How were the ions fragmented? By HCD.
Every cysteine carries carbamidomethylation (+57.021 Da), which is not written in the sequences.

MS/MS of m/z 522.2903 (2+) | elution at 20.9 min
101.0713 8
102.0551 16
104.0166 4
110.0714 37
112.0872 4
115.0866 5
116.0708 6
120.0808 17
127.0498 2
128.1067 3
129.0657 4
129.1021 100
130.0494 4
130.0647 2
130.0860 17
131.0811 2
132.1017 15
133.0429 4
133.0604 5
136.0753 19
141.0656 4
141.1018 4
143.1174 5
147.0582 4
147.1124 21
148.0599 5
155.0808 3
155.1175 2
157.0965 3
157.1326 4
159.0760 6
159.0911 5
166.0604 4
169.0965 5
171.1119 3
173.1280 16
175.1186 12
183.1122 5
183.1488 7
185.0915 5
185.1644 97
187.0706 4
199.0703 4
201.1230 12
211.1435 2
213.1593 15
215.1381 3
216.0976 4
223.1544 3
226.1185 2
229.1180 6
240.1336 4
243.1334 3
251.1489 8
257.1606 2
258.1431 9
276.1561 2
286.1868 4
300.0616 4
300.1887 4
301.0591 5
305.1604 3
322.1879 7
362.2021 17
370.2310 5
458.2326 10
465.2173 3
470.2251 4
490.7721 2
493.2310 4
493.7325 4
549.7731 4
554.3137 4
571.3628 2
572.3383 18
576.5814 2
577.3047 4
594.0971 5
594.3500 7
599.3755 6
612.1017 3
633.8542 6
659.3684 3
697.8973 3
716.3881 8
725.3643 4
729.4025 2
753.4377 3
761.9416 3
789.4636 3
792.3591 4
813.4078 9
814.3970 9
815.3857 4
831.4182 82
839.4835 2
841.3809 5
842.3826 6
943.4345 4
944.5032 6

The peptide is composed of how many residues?
Peptide length = 10 residues.

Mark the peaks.
y_1 at 147.1124, y_3 at 362.2021, y_5 at 572.3383, y_6 at 659.3684, y_7 at 716.3881, y_8 at 831.4182, y_9 at 944.5032, b_2 at 213.1593, y_1-H2O at 129.1021, y_1-NH3 at 130.0860, y_2-H2O at 257.1606, y_2-NH3 at 258.1431, y_8-H2O at 813.4078, y_8-NH3 at 814.3970, a_2 at 185.1644, a_3 at 300.1887, immonium Q at 101.0713

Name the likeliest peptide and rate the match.
VIN[Deamidated]GSPISQK
Match confidence: 99%

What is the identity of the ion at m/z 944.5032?
You are looking at y_9 at m/z 944.5032, which corresponds to the last 9 residues (INGSPISQK), charge 1+.